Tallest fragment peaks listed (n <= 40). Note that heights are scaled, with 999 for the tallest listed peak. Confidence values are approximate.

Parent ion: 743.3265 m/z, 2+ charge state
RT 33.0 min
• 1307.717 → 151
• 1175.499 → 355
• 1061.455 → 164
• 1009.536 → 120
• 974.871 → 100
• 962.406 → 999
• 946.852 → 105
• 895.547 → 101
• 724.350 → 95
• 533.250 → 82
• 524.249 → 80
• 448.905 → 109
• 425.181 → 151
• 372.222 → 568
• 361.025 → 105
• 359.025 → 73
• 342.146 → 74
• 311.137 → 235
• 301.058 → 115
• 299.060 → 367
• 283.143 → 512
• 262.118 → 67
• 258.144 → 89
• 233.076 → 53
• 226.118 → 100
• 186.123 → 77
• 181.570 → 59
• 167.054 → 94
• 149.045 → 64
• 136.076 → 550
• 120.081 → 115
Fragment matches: 533.25 = y4; 962.41 = y8; 1061.46 = y9; 1175.50 = y10; 311.14 = b2; 425.18 = b3; 524.25 = b4; 258.14 = y2-NH3; 283.14 = a2; 262.12 = int FN; 120.08 = imm. F; 136.08 = imm. Y
Assignment: YFNVGQDEEEQK
Estimated confidence: 90%
Chemical formula: C64H92N16O25 | Monoisotopic mass: 1484.6420 Da | Precursor mass error: -2.4 ppm | Matched intensity: 57% | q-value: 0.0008 | Measured neutral mass: 1484.638 Da | Residues the ladder does not order: Y1-F2, G5-E8, E9-K12

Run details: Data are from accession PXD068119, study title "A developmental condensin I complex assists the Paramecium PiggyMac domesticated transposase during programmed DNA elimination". Organism of origin: Paramecium tetraurelia. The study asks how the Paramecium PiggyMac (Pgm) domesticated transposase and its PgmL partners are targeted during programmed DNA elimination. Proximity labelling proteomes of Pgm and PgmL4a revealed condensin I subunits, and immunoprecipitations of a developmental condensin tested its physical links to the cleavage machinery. Proximity-labelled proteins separated in gel; plugs destained, reduced (DTT), alkylated (IAA), trypsin digested, ZipTip desalted; nano-LC C18 98-min gradient on Q Exactive Plus, positive mode, Top20 HCD DDA. The enzyme used for digestion was trypsin.